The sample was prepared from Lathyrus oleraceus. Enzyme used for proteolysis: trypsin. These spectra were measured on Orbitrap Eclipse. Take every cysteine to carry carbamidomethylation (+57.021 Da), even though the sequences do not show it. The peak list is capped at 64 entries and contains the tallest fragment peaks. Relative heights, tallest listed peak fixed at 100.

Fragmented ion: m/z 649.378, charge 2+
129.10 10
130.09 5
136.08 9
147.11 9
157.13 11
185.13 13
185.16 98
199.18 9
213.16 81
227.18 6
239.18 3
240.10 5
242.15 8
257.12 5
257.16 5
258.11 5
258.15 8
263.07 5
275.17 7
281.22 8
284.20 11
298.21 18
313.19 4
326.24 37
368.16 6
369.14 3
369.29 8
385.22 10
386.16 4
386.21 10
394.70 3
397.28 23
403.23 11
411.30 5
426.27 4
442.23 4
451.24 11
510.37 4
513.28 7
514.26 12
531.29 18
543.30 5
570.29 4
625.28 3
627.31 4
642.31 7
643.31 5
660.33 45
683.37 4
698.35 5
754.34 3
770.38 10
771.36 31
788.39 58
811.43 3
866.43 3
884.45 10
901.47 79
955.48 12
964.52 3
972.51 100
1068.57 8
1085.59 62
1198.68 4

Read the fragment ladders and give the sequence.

A neutral mass of 1296.741 Da follows from the precursor at m/z 649.378 with charge 2+.

y ions: C-terminus first, starting mass water plus a proton (19.018):
y1 147.11: +128.09 = K
y2 275.17: +128.06 = Q
y3 403.23: +128.06 = Q
y4 531.29: +128.06 = Q
y5 660.33: +129.04 = E
y6 788.39: +128.06 = Q
y7 901.47: +113.08 = L/I
y8 972.51: +71.04 = A
y9 1085.59: +113.08 = L/I
y10 1198.68: +113.09 = L/I
End of the y ladder to MH+: 99.07 = V

b series, read from the N-terminus, beginning at a proton (1.007):
b2 213.16: +212.15 = tentatively L/I + V, order unknown
b3 326.24: +113.08 = L/I
b4 397.28: +71.04 = A
b5 510.37: +113.09 = L/I

Match: VLLALQEQQQK, calculated mass 1296.740 Da. The mass differences alone cannot distinguish L from I.

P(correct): 0.99
Ion assignments: y8 972.51; a2 185.16; b2 213.16; y7 901.47; y9 1085.59; y6 788.39; y5 660.33; b3 326.24; y6-17 771.36; b4 397.28; y4 531.29; int LLA 298.21; int LA 185.13; y4-17 514.26; y8-17 955.48; int LA-28 157.13; y3 403.23; y7^2+ 451.24; y3-18 385.22; y1-18 129.10; y6-18 770.38; y7-17 884.45; y3-17 386.21; y1 147.11; int LL-28 199.18; a4 369.29; y2-17 258.15; int LQ 242.15; y9-17 1068.57; y4-18 513.28; y2 275.17; int LL 227.18; int QE 258.11; y1-17 130.09; y2-18 257.16; int LLAL 411.30; int QE-18 240.10; y9^2+ 543.30; int QQ 257.12; y5-17 643.31; int ALQ 313.19; y7-18^2+ 442.23; b5 510.37; int LALQ 426.27; y10 1198.68; y6^2+ 394.70